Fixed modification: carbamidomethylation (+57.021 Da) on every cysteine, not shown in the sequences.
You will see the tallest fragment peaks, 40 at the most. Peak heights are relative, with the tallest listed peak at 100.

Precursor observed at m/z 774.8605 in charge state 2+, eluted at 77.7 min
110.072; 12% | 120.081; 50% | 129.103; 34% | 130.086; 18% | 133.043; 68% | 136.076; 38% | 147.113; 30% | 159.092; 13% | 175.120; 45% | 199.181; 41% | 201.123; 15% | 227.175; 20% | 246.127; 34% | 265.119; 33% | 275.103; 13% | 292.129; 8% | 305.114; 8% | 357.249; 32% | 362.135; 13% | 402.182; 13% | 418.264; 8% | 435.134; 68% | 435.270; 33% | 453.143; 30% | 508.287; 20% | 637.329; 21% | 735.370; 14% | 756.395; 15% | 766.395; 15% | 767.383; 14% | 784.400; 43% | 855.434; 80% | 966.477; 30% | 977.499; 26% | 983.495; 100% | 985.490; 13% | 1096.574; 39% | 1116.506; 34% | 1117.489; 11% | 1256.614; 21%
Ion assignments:
175.120  y1+ +R
508.287  y4+ +SFV
637.329  y5+ +E
784.400  y6+ +F
855.434  y7+ +A
983.495  y8+ +Q
1096.574  y9+ +I
1256.614  y10+ +C
453.143  b3+ +EYC
766.395  y6-H2O+
966.477  y8-NH3+
275.103  b2-H2O+
435.134  b3-H2O+
265.119  a2+
402.182  int. CIQ
120.081  immonium F
133.043  immonium C(cam)
136.076  immonium Y
Ranking:
#1 EYCIQAFESFVR [very strong, 99%]
Formula: C70H101N17O21S; Theoretical neutral mass: 1547.7079 Da; Precursor error: -0.9 ppm; Cleavages seen: 8 of 11; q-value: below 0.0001; Precursor neutral mass: 1547.706 Da

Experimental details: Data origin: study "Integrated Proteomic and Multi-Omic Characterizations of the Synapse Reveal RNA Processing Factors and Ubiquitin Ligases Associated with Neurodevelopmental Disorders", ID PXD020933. The study's record names Homo sapiens and Mus musculus. Recorded for this sample: strain: hiPSC-derived induced neurons; material: induced neurons; time: 3 weeks; extract: postsynaptic density fraction. Proteolysis was carried out with trypsin. These are HCD spectra acquired on Q Exactive.